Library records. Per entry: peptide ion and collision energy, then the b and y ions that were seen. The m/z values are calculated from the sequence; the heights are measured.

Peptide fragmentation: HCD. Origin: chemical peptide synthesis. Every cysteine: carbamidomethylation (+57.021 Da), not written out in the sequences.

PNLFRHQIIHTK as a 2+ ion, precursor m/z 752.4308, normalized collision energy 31
147.1128 [70] "y1"
212.1030 [140] "b2"
248.1605 [370] "y2"
325.1870 [50] "b3"
385.2194 [599] "y3"
447.2407 [290] "b7^2"
498.3035 [190] "y4"
503.7827 [470] "b8^2"
560.3247 [350] "b9^2"
611.3875 [30] "y5"
628.3566 [140] "b5"
628.8542 [579] "b10^2"
646.8829 [50] "y10^2"
679.3780 [589] "b11^2"
703.9044 [50] "y11^2"
765.4155 [80] "b6"
876.5050 [70] "y7"
893.4741 [190] "b7"
1006.5581 [410] "b8"
1032.6061 [20] "y8"
1119.6422 [999] "b9"
1179.6746 [30] "y9"
1256.7010 [200] "b10"

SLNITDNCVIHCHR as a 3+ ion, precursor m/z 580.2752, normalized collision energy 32
175.1190 [180] "y1"
201.1234 [330] "b2"
312.1779 [120] "y2"
315.1663 [280] "b3"
428.2504 [30] "b4"
472.2085 [230] "y3"
491.2289 [50] "y7^2"
548.2504 [330] "y8^2"
605.7639 [280] "y9^2"
609.2674 [529] "y4"
656.2877 [999] "y10^2"
712.8297 [330] "y11^2"
722.3515 [340] "y5"
769.8512 [669] "y12^2"
821.4199 [180] "y6"
981.4506 [80] "y7"
1095.4935 [80] "y8"
1210.5204 [90] "y9"
1311.5681 [140] "y10"

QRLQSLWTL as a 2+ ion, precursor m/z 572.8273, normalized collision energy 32
132.1019 [160] "y1"
233.1496 [679] "y2"
456.7561 [90] "b7^2"
507.2800 [100] "b8^2"
526.3096 [110] "b4"
613.3416 [240] "b5"
726.4257 [999] "b6"
912.5050 [699] "b7"
1013.5527 [140] "b8"

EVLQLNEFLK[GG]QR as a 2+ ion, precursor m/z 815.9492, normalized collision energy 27
175.1190 [120] "y1"
229.1183 [370] "b2"
303.1775 [260] "y2"
342.2024 [140] "b3"
470.2609 [250] "b4"
524.7803 [20] "y7^2"
545.3154 [380] "y3"
581.3224 [60] "y8^2"
583.3450 [130] "b5"
645.3517 [140] "y9^2"
658.3995 [270] "y4"
697.3879 [30] "b6"
701.8937 [360] "y10^2"
751.4279 [20] "y11^2"
805.4679 [390] "y5"
826.4305 [60] "b7"
934.5105 [350] "y6"
973.4989 [40] "b8"
1048.5535 [999] "y7"
1086.5830 [20] "b9"
1161.6375 [769] "y8"
1289.6960 [320] "y9"
1328.7208 [30] "b10"
1402.7802 [90] "y10"
1456.7794 [10] "b11"

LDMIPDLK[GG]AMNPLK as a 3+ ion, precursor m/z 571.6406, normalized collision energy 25
147.1128 [20] "y1"
229.1183 [160] "b2"
357.2496 [30] "y3"
360.1588 [180] "b3"
458.2577 [50] "y7^2"
471.2926 [20] "y4"
473.2428 [50] "b4"
514.7997 [50] "y8^2"
572.3132 [40] "y9^2"
602.3331 [40] "y5"
620.8395 [999] "y10^2"
673.3702 [120] "y6"
677.3816 [140] "y11^2"
685.3225 [10] "b6"
742.9018 [150] "y12^2"
798.4066 [10] "b7"
800.4153 [160] "y13^2"
915.5081 [30] "y7"
1028.5922 [10] "y8"
1240.6719 [90] "y10"

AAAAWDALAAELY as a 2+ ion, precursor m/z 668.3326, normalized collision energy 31
143.0815 [210] "b2"
182.0812 [999] "y1"
214.1186 [260] "b3"
285.1557 [170] "b4"
295.1652 [559] "y2"
424.2078 [40] "y3"
471.2350 [130] "b5"
495.2449 [30] "y4"
566.2820 [60] "y5"
586.2620 [90] "b6"
657.2991 [180] "b7"
770.3832 [370] "b8"
841.4203 [380] "b9"
912.4574 [190] "b10"
1041.5000 [180] "b11"

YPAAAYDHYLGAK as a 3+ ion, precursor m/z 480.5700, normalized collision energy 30
147.1128 [320] "y1"
218.1499 [80] "y2"
261.1234 [173] "b2"
275.1714 [240] "y3"
332.1605 [67] "b3"
344.6925 [200] "y6^2"
388.2554 [253] "y4"
402.2060 [80] "y7^2"
445.1956 [186] "b8^2"
474.2347 [67] "b5"
483.7376 [306] "y8^2"
519.2562 [586] "y9^2"
551.3188 [360] "y5"
554.7747 [999] "y10^2"
590.2933 [972] "y11^2"
638.8196 [480] "y12^2"
688.3777 [293] "y6"
752.3250 [27] "b7"
803.4046 [360] "y7"
889.3839 [67] "b8"
966.4680 [373] "y8"
1037.5051 [293] "y9"
1108.5422 [226] "y10"
1179.5793 [107] "y11"

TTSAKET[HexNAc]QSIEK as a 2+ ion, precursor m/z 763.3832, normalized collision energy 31
203.1026 [50] "b2"
276.1554 [80] "y2"
361.1718 [10] "b4"
389.2395 [10] "y3"
476.2715 [30] "y4"
489.2667 [20] "b5"
604.3301 [20] "y5"
618.3093 [30] "b6"
662.3356 [999] "y10^2"
1037.4998 [20] "y7"
1165.5947 [20] "y8"
1323.6638 [529] "y10"

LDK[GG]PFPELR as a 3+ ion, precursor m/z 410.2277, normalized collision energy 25
175.1190 [30] "y1"
229.1183 [90] "b2"
257.6528 [430] "y4^2"
284.6581 [20] "b4^2"
288.2030 [160] "y2"
358.1923 [40] "b5^2"
379.7134 [20] "y6^2"
417.2456 [160] "y3"
471.2562 [90] "b3"
500.7823 [30] "y7^2"
514.2984 [999] "y4"
558.2958 [10] "y8^2"
568.3090 [40] "b4"
661.3668 [40] "y5"
715.3774 [120] "b5"
758.4196 [70] "y6"

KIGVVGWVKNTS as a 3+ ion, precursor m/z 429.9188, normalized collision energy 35
106.0499 [541] "y1"
207.0975 [98] "y2"
242.1863 [131] "b2"
274.6556 [49] "y5^2"
299.2078 [82] "b3"
321.1405 [115] "y3"
367.6952 [16] "y6^2"
398.2762 [999] "b4"
449.2354 [819] "y4"
497.3446 [180] "b5"
541.3295 [33] "b10^2"
548.3038 [557] "y5"
554.3661 [344] "b6"
734.3832 [33] "y6"
740.4454 [164] "b7"
791.4046 [66] "y7"
839.5138 [49] "b8"

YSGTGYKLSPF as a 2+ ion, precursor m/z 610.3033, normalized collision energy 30
166.0863 [20] "y1"
251.1026 [310] "b2"
263.1390 [999] "y2"
308.1241 [20] "b3"
350.1711 [110] "y3"
409.1718 [40] "b4"
456.7449 [10] "y8^2"
466.1932 [40] "b5"
527.7639 [20] "b10^2"
591.3501 [70] "y5"
629.2566 [20] "b6"
754.4134 [50] "y6"
757.3515 [20] "b7"
811.4349 [140] "y7"
870.4356 [70] "b8"
912.4825 [60] "y8"
957.4677 [280] "b9"
969.5040 [260] "y9"
1056.5360 [190] "y10"